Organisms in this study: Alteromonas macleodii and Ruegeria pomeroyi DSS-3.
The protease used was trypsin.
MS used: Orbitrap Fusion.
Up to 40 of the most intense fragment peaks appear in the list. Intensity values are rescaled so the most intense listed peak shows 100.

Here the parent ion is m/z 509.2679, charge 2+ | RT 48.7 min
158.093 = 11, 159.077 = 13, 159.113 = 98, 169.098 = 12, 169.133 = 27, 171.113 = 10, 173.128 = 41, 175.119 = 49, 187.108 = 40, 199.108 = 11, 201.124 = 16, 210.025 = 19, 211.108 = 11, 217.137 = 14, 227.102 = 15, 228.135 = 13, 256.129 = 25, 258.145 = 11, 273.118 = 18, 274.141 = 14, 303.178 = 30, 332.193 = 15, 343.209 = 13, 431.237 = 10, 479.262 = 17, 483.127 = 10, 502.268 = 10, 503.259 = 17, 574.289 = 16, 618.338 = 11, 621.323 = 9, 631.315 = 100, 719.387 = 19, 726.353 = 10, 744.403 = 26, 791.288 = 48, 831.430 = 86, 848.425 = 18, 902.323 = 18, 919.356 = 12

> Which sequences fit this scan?
SVSLGAAEQR - 99%

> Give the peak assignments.
| m/z | ion |
|---|---|
| 175.119 | y(1) |
| 303.178 | y(2) |
| 503.259 | y(4) |
| 574.289 | y(5) |
| 631.315 | y(6) |
| 744.403 | y(7) |
| 831.430 | y(8) |
| 187.108 | b(2) |
| 274.141 | b(3) |
| 158.093 | y(1)-NH3 |
| 169.098 | b(2)-H2O |
| 256.129 | b(3)-H2O |
| 159.113 | a(2) |
| 171.113 | int. LG |
| 173.128 | int. SL-CO |
| 201.124 | int. SL |
| 258.145 | int. SLG |

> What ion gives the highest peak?
The annotation at m/z 631.315 is y(6), which stands for the last 6 residues (GAAEQR), charge 1+.

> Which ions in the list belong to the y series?
y1, y2, y4, y5, y6, y7 and y8.

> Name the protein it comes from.
YARHG domain-containing protein (SPO3001, Q5LP49, Ruegeria pomeroyi), residues 58 to 67.